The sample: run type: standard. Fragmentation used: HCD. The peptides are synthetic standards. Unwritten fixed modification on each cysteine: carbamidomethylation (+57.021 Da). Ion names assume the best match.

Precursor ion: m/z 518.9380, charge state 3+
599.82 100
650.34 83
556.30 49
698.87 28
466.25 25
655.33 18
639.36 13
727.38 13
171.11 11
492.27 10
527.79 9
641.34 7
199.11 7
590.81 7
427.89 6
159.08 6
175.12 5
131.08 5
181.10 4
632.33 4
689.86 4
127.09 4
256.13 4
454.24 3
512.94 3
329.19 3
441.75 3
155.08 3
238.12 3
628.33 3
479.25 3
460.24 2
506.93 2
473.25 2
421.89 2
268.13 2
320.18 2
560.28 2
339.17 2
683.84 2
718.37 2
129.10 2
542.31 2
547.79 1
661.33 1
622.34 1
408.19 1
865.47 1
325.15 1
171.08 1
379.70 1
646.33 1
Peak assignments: y1 at 175.12, y5 at 542.31, y6 at 639.36, y6++ at 320.18, y8++ at 441.75, y9++ at 492.27, y10++ at 527.79, y11++ at 556.30, y12++ at 599.82, y13++ at 650.34, y14++ at 698.87, y14+++ at 466.25, y15++ at 727.38, b2 at 159.08, b3 at 256.13, y6-NH3 at 622.34, y8-NH3 at 865.47, y11-NH3++ at 547.79, y12-H2O++ at 590.81, y13-H2O++ at 641.34, y14-H2O++ at 689.86, y15-H2O++ at 718.37, b3-H2O at 238.12, b4-H2O at 339.17, a2 at 131.08, parent-H2O+++ at 512.94, int GP-CO at 127.09, int GP at 155.08, int PT-CO at 171.11, int PT-H2O at 181.10, int PT at 199.11
Ranking:
  TGPTSGATSRPPAAQR | firm, 99%
Molecular formula: C63H107N23O23
Precursor mass error: +0.7 ppm
Matched intensity: 87%
Cleavages seen: 11 of 15
Precursor neutral mass: 1553.792 Da
Residues the ladder does not order: S9-R10, P12-Q15